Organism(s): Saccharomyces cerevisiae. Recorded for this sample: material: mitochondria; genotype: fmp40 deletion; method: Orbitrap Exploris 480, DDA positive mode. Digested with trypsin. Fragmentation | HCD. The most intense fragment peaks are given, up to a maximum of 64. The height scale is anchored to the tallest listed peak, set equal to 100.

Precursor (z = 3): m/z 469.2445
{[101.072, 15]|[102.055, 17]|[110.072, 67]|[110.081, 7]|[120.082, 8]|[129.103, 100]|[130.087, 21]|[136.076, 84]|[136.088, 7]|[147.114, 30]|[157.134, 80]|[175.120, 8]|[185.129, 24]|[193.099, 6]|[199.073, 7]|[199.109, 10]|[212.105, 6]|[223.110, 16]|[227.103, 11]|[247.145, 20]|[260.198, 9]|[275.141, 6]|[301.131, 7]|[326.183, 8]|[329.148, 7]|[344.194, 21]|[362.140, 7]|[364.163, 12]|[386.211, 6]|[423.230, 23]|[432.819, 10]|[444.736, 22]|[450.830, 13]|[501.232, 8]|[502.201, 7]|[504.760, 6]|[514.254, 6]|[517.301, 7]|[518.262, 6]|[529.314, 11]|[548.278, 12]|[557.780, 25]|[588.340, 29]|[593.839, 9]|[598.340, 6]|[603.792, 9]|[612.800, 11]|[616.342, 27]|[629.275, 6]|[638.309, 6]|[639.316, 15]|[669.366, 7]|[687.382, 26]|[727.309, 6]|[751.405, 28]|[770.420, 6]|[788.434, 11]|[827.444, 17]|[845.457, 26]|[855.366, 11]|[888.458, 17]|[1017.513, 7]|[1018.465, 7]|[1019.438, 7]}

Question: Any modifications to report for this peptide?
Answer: None.

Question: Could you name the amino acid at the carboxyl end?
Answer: Lysine (K).

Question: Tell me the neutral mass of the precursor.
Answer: 1404.712 Da, obtained as 3 × (m/z − 1.00728).

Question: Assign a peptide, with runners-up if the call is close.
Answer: KYPEHYAEQLK - 99%

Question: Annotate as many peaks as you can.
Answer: 147.114 y1; 260.198 y2; 517.301 y4; 588.340 y5; 751.405 y6; 888.458 y7; 444.736 y7++; 1017.513 y8; 557.780 y9++; 639.316 y10++; 518.262 b4; 1018.465 b8; 129.103 y1-H2O; 130.087 y1-NH3; 275.141 b2-NH3; 501.232 b4-NH3; 638.309 b5-NH3; 329.148 int(AEQ); 364.163 int(PEH); 727.309 int(PEHYAE); 101.072 imm(Q); 102.055 imm(E); 110.072 imm(H); 136.076 imm(Y)

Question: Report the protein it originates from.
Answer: Mitochondrial intermembrane space import and assembly protein 40 (MIA40, P36046), residues 343 to 353.